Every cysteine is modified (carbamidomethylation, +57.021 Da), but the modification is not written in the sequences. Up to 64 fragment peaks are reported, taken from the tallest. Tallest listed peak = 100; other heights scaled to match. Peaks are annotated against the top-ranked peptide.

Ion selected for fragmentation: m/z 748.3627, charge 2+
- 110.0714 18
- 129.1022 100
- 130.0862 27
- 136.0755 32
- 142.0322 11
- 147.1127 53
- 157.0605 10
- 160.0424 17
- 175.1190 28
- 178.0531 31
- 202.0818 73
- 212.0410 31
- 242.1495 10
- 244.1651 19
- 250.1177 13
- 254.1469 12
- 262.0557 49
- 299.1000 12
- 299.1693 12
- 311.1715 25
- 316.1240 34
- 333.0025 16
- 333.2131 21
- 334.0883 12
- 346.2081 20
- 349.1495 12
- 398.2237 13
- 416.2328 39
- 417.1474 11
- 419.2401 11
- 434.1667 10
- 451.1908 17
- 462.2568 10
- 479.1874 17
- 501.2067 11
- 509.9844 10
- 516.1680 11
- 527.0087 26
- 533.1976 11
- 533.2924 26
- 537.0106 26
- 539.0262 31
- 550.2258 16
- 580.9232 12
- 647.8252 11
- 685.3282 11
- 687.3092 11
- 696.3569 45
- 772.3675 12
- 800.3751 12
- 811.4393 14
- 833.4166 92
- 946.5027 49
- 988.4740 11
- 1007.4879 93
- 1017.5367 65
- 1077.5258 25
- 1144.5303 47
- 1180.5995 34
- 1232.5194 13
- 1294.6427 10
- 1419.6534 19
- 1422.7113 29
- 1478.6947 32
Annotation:
y1 +K: 147.11
y3 +SV: 333.21
y4 +E: 462.26
y5 +A: 533.29
y6 +Y: 696.36
b7: 800.38
y1-18: 129.10
y1-17: 130.09
immonium H: 110.07
immonium Y: 136.08
Matches:
#1 VNNHATYYAESVK | 0.90
Modifications: none | Chemical formula: C66H98N18O22 | Calculated mass: 1494.7103 Da | Precursor error: +0.4 ppm | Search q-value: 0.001 | From protein: Anti-carcinoma embryonic antigen heavy chain variable region (A2NMA2) | Position in protein: 55-67 | Species: Mus musculus | Residues whose order the peaks leave open: V1-Y7, S11-V12

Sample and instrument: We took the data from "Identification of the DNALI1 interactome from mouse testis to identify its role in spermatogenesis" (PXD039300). The sample was obtained from Mus musculus. Sample conditions: material: testis; genotype: wild type; treatment: anti-DNALI1 immunoprecipitation; extract: anti-DNALI1 immunoprecipitate; method: Orbitrap Fusion HCD DDA. Proteins were subjected to digestion with trypsin. Multiply charged fragments may be listed at their singly charged m/z, since the data were charge-deconvoluted.